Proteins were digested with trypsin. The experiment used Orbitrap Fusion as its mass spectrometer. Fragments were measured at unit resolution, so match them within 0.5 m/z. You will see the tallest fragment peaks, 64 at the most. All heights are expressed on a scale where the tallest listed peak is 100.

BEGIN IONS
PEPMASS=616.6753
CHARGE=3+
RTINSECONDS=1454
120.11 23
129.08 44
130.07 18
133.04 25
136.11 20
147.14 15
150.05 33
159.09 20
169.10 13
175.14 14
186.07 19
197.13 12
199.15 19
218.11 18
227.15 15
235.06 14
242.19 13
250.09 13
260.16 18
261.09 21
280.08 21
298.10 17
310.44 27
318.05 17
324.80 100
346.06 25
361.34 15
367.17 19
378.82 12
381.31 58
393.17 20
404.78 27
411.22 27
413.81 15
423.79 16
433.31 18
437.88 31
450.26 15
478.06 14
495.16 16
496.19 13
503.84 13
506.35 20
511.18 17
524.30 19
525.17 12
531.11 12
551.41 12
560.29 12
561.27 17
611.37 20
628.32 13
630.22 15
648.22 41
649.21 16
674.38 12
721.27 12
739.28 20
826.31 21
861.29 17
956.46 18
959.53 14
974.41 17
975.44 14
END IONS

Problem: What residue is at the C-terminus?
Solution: K = lysine.

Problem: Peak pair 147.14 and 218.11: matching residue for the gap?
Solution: The spacing of 70.97 matches alanine (A), whose residue mass is 71.04.

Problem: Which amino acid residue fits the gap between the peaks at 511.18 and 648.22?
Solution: The gap comes to 137.04. The residue that fits is histidine (H), residue mass 137.06.

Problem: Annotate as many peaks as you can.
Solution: {"y1+ +K": 147.14, "y2+ +A": 218.11, "y5+ +TQI": 560.29, "y7+ +DW": 861.29, "y8+ +L": 974.41, "b4+": 511.18, "b5+ +H": 648.22, "b5++": 324.80, "b6++ +L": 381.31, "b7++ +I": 437.88, "b5-H2O+": 630.22, "a1+ or y1-H2O+": 129.08, "imm W": 159.09, "b5+ 13C": 649.21}

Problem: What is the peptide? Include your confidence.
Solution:
  RQPEHLILDWTQIAK (confidence 0.99)

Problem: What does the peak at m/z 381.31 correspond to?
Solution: The ion observed at m/z 381.31 is b6++. It represents the first 6 residues (RQPEHL), charge 2+.

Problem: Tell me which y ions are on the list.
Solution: y1, y2, y5, y7 and y8.

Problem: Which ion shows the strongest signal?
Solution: The peak at m/z 324.80 is the ion b5++, which here means the first 5 residues (RQPEH), charge 2+.

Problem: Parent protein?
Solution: JmjC domain-containing histone demethylation protein 1 (Kdm2, Q9VHH9, Drosophila melanogaster), residues 1123 to 1137 (shared; other genes: 1).